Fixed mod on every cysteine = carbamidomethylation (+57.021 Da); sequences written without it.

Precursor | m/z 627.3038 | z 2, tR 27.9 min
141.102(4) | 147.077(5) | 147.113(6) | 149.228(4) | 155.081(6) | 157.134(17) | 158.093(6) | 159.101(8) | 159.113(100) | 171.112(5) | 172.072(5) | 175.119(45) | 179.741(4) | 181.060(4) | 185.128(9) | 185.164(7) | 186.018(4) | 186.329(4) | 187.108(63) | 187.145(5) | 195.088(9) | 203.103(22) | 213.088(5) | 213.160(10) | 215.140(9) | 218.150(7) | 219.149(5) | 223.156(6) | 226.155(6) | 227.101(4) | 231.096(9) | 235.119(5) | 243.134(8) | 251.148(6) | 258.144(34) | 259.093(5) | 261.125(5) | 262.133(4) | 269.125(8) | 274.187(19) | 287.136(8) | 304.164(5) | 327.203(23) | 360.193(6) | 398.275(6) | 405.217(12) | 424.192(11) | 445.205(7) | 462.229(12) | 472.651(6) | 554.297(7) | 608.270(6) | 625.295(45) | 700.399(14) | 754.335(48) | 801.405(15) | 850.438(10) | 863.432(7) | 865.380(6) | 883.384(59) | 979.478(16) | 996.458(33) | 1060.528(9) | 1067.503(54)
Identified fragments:
175.119  y1+
304.164  y2+
405.217  y3+
462.229  y4+
625.295  y5+
754.335  y6+
883.384  y7+
996.458  y8+
1067.503  y9+
187.108  b2+
258.144  b3+
158.093  y1-NH3+
287.136  y2-NH3+
445.205  y4-NH3+
608.270  y5-NH3+
865.380  y7-H2O+
159.113  a2+
157.134  int AL-CO
171.112  int VA
185.128  int AL
203.103  int TE-CO
213.088  int TE-H2O
215.140  int LE-CO
231.096  int TE
243.134  int LE
259.093  int EE
Proposed sequence: SVALEEYGTER [0.99]
Modifications: none
Molecular formula: C53H84N14O21
Calculated mass: 1252.5935 Da
Mass error: -0.4 ppm
Cleavages seen: 9 of 10
Protein match: Protein DCG1 (MMYC01_207412, A0A175VXD4)
Location: 221-231
Species: Madurella mycetomatis
Observed mass: 1252.593 Da

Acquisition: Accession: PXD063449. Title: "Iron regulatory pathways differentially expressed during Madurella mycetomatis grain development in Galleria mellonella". Source organism: Madurella mycetomatis. Recorded for this sample: strain: MM55; material: mycelia; treatment: iron limitation; time: 7 days; medium: iron-deplete yeast nitrogen base with glucose and glutamine, pH 6.5; extract: SDS lysate, FASP tryptic digest. Digested with trypsin. The instrument in this experiment was Q Exactive; ions were fragmented by HCD.